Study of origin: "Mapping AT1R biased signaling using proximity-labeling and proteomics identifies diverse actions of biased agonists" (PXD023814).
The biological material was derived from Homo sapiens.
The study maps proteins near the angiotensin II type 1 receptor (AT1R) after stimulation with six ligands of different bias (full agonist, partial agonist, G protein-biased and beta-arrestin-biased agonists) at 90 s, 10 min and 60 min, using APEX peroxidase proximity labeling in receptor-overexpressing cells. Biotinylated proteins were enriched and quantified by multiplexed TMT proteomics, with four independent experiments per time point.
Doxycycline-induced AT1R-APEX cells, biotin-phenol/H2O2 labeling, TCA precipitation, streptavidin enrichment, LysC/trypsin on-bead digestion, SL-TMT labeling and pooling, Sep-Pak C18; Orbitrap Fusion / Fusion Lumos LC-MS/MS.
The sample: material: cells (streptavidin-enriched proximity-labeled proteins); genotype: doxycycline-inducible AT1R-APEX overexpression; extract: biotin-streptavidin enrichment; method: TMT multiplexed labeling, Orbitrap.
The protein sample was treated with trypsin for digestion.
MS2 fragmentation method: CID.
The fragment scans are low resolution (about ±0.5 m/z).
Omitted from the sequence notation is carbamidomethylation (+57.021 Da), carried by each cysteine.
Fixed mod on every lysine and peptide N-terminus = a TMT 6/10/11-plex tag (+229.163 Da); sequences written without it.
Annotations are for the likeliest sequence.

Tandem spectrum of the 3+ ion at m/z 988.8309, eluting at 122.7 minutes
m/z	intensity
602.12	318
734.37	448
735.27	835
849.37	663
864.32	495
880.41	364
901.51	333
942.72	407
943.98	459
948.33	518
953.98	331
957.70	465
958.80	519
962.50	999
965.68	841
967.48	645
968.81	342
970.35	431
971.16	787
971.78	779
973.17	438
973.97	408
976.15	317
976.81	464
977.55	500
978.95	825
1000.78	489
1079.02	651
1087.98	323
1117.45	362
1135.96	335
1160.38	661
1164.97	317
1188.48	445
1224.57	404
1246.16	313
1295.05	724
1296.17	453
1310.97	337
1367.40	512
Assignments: 734.37: y4, 849.37: y5, 962.50: b8, 1164.97: b19++, 1295.05: b21++
Peptide matches:
1. GTLSVTSSELYFEVDEEDPNFK, probability 0.60
2. anything else, probability 0.40
Measured neutral mass: 2963.471 Da